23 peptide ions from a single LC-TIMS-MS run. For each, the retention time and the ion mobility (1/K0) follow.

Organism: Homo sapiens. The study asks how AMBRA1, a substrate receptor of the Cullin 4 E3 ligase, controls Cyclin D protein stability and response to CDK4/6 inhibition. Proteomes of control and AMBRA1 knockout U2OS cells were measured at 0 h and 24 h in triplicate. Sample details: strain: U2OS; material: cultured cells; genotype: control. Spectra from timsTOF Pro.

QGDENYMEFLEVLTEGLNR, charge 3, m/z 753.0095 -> 1/K0 0.991, RT 40.7 min
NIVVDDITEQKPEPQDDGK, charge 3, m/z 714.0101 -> 1/K0 0.914, RT 16.2 min
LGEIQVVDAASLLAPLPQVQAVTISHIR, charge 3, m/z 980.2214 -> 1/K0 1.115, RT 36.8 min
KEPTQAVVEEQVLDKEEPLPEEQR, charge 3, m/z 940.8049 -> 1/K0 1.029, RT 19.0 min
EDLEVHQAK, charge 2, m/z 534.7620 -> 1/K0 0.870, RT 1.5 min
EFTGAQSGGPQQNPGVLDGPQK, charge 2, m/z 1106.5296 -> 1/K0 1.204, RT 14.9 min
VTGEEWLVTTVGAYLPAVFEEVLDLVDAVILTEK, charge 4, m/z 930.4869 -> 1/K0 1.129, RT 47.5 min
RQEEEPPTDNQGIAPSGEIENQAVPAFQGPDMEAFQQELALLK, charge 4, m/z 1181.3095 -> 1/K0 1.000, RT 35.2 min
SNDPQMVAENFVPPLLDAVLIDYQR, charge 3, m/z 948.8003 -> 1/K0 1.031, RT 42.8 min
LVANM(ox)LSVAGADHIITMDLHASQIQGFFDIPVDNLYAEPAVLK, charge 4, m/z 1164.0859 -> 1/K0 1.126, RT 40.1 min
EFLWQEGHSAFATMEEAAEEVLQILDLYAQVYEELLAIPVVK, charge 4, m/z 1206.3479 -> 1/K0 1.226, RT 47.3 min
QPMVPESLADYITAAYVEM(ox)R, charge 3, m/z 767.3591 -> 1/K0 1.049, RT 34.4 min
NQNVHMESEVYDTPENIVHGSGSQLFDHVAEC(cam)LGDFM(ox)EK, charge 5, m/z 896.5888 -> 1/K0 1.084, RT 31.1 min
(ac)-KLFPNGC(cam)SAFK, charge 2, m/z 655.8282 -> 1/K0 0.980, RT 18.5 min
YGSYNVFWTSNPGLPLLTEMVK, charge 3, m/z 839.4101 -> 1/K0 1.078, RT 38.8 min
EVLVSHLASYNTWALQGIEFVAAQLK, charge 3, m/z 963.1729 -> 1/K0 1.164, RT 41.2 min
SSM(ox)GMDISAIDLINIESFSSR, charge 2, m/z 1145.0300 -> 1/K0 1.252, RT 33.8 min
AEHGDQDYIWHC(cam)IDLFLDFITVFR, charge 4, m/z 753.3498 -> 1/K0 0.962, RT 47.0 min
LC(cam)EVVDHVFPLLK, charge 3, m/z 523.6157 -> 1/K0 0.862, RT 26.4 min
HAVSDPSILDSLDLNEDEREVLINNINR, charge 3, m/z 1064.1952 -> 1/K0 1.113, RT 29.2 min
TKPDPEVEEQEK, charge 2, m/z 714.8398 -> 1/K0 0.974, RT 3.5 min
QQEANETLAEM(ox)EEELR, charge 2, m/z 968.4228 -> 1/K0 1.133, RT 15.4 min
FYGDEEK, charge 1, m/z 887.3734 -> 1/K0 1.245, RT 3.9 min